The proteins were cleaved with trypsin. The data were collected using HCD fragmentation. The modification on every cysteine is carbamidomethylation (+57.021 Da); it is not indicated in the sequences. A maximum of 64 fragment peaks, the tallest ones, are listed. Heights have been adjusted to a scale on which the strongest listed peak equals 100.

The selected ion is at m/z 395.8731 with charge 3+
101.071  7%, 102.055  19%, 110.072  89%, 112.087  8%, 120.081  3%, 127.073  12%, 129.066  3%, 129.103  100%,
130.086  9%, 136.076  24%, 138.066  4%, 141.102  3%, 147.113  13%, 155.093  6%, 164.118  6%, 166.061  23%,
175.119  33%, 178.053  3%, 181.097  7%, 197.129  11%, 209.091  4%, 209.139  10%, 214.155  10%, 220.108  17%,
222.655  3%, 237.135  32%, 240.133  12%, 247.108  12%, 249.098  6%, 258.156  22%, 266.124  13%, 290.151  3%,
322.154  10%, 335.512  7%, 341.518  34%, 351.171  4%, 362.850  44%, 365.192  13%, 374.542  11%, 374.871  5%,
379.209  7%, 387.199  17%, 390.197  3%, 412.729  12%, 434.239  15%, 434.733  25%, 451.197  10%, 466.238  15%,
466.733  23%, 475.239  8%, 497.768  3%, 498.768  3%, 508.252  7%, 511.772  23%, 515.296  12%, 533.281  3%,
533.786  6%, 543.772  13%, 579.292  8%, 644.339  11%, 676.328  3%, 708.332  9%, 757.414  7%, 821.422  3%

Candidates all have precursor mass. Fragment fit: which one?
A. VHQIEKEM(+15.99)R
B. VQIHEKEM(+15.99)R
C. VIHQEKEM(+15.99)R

A
b and y ions matched: 11 for A, 7 for B and 7 for C.

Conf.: high, 99%
Interpreted peaks: 101.071 immonium Q, 102.055 immonium E, 110.072 immonium H, 112.087 immonium R-NH3, 175.119 y1+, 209.139 a2+, 237.135 b2+, 258.156 y2-CH4SO+, 290.151 y4++, 322.154 y2+, 362.850 y8+++, 365.192 b3+, 374.542 precursor-CH4SO+++, 379.209 int HQI, 387.199 y3-CH4SO+, 390.197 precursor-NH3+++, 451.197 y3+, 466.238 y7-H2O++, 466.733 y7-NH3++, 475.239 y7++, 508.252 int HQIE, 511.772 y8-CH4SO++, 515.296 y4-CH4SO+, 543.772 y8++, 579.292 y4+, 644.339 y5-CH4SO+, 708.332 y5+, 821.422 y6+